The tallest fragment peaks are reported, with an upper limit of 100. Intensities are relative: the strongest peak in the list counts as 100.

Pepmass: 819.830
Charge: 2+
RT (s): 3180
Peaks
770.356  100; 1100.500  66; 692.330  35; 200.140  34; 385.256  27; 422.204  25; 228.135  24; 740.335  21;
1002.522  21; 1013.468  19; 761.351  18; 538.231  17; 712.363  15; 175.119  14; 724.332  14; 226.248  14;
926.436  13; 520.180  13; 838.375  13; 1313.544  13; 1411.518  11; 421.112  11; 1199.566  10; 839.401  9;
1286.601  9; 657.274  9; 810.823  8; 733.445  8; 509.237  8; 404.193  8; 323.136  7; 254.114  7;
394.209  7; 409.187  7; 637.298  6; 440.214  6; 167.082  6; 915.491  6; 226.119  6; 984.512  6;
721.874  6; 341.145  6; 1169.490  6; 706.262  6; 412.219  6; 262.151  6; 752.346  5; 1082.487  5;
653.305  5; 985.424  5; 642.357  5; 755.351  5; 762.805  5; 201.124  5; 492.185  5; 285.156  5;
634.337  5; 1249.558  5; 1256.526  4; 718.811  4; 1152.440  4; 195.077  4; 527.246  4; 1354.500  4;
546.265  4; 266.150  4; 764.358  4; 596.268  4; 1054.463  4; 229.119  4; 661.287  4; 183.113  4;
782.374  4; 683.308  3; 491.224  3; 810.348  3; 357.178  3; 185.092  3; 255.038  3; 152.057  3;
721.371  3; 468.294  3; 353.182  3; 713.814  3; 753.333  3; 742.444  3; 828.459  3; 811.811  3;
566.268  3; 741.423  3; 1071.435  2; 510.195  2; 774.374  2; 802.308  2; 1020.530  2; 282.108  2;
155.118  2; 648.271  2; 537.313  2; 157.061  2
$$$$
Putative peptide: NLGSDS(ph)FNSVEM(ox)SR - 99%
Explained intensity: 24% | Backbone bonds with an ion: 11 of 13 | Source protein: PAN domain-containing protein At5g03700 (At5g03700, Q9LZR8) | Residues: 468-481 | Taxon: Arabidopsis thaliana | Observed mass: 1637.645 Da
Assignments:
175.12 y1+
200.14 a2+
228.14 b2+
262.15 y2+
285.16 b3+
409.19 y3+
538.23 y4+
637.30 y5+
657.27 y12-H3PO4++
706.26 y12++
713.81 y13-H3PO4++
724.33 y6+
762.81 y13++
774.37 y7-CH4SO+
810.82 parent-H2O++
838.38 y7+
1054.46 y9-H3PO4+
1152.44 y9+
1169.49 y10-H3PO4+
1256.53 y11-H3PO4+
1313.54 y12-H3PO4+
1354.50 y11+
1411.52 y12+

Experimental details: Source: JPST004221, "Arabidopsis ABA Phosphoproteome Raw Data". Sample from Arabidopsis thaliana. Sample details: strain: Col-0; genotype: wild type; material: shoot; treatment: abscisic acid (ABA); dose: 50 µM; time: 90 min; extract: phosphopeptide enrichment (HAMMOC). Proteolysis: trypsin. Peptides were fragmented with HCD and the spectra were recorded on Q Exactive.